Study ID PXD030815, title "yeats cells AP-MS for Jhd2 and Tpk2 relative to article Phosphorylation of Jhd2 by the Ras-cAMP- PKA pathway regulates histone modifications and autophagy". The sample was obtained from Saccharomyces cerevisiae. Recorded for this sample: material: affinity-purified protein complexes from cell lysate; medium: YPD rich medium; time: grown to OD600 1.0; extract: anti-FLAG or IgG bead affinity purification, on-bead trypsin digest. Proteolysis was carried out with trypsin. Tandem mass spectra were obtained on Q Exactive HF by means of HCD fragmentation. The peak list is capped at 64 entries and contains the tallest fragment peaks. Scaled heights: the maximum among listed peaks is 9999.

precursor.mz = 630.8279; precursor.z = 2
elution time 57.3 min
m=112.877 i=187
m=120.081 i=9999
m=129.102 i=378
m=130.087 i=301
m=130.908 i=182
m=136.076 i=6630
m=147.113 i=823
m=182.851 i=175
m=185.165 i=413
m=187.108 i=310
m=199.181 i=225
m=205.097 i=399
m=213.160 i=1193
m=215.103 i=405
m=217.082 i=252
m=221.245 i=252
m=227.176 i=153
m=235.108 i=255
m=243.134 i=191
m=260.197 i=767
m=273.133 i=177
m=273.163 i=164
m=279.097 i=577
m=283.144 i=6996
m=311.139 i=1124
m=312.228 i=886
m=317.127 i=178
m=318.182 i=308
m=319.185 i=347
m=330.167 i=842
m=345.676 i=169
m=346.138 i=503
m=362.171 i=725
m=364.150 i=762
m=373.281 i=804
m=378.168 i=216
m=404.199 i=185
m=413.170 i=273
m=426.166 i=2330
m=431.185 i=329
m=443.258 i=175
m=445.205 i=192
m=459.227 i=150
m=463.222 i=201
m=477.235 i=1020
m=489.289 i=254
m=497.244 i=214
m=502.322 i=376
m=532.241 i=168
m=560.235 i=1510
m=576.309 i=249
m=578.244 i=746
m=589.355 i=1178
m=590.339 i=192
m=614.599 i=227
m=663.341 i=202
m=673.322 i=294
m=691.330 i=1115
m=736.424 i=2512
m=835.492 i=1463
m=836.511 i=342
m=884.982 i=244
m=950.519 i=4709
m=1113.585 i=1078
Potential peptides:
  FYDVFSELIK (confidence 0.99)
Elemental formula: C62H89N11O17 | Monoisotopic mass: 1259.6438 Da | Error: -2.0 ppm | Share of listed intensity explained: 80% | Backbone bonds with an ion: 9 of 9 | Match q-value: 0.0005 | Protein: Histone demethylase JHD2 (JHD2, P47156) | Precursor neutral mass: 1259.641 Da
Annotated peaks: 120.08 is imm(F), 283.14 is a2, 136.08 is imm(Y), 950.52 is y8, 736.42 is y6, 426.17 is b3, 835.49 is y7, 589.36 is y5, 311.14 is b2, 1113.59 is y9, 477.24 is internal FSEL, 330.17 is internal SEL, 147.11 is y1, 373.28 is y3, 260.20 is y2, 364.15 is internal FSE, 362.17 is internal DVF, 279.10 is internal YD, 346.14 is internal FSE-18, 215.10 is internal DV, 129.10 is y1-18, 502.32 is y4, 187.11 is internal DV-28, 130.09 is y1-17, 235.11 is internal FS, 217.08 is internal SE, 199.18 is internal LI-28, 378.17 is internal YDV, 463.22 is internal VFSE, 243.13 is internal EL, 227.18 is internal LI